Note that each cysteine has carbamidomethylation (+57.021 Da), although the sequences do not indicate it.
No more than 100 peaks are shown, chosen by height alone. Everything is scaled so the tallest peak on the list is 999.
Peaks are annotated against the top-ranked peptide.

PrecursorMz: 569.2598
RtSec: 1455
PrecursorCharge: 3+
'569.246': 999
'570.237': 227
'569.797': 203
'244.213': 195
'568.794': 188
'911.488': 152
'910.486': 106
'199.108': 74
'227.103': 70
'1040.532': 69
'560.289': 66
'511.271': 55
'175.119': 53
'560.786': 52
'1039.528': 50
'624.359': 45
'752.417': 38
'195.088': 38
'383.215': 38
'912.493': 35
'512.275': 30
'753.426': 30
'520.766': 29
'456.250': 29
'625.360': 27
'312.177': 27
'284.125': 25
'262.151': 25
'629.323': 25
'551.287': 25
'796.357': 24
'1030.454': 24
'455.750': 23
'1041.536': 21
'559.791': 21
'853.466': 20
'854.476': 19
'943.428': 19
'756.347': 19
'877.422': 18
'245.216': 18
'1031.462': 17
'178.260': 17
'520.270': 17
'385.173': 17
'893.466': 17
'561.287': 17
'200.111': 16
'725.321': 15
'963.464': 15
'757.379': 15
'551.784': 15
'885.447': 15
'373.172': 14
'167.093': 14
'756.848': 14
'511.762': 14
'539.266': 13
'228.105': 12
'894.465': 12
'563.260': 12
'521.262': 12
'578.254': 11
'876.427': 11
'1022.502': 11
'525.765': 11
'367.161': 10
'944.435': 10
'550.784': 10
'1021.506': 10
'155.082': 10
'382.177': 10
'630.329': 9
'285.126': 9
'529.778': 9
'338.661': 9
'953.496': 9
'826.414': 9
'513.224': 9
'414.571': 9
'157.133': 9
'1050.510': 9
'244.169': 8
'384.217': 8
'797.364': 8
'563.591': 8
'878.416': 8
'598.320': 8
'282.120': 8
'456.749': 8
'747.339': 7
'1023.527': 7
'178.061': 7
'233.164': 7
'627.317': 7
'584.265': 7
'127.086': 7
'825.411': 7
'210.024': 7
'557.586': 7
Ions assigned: y1 175.119; y2 262.151; y5 578.254; y6 725.321; y7 796.357; y8 943.428; y9 1030.454; y10²⁺ 584.265; y14²⁺ 756.347; b2 195.088; b3 282.120; b7²⁺ 338.661; b8²⁺ 382.177; y14-H2O²⁺ 747.339; b8-H2O²⁺ 373.172; a2 167.093; precursor-H2O³⁺ 563.260; precursor-H2O³⁺+i 563.591; y14²⁺+i 756.848; y7+i 797.364; y8+i 944.435; y9+i 1031.462
Peptide: GHSASVHSFAFSNDSR (prob. 99%)
Modified residues: none | Chemical formula: C72H104N24O25 | Calculated mass: 1704.7604 Da | Explained intensity: 9% | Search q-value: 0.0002 | Residues the ladder does not order: G1-H2, A4-V6, S12-D14

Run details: Taxon: Mus musculus. Experimental condition: material: testis; time: 4 weeks postnatal; extract: 80S ribosome (monosome) proteins. The protease here was trypsin. Mass spectrometer: Orbitrap Fusion Lumos. Fragmentation method: HCD.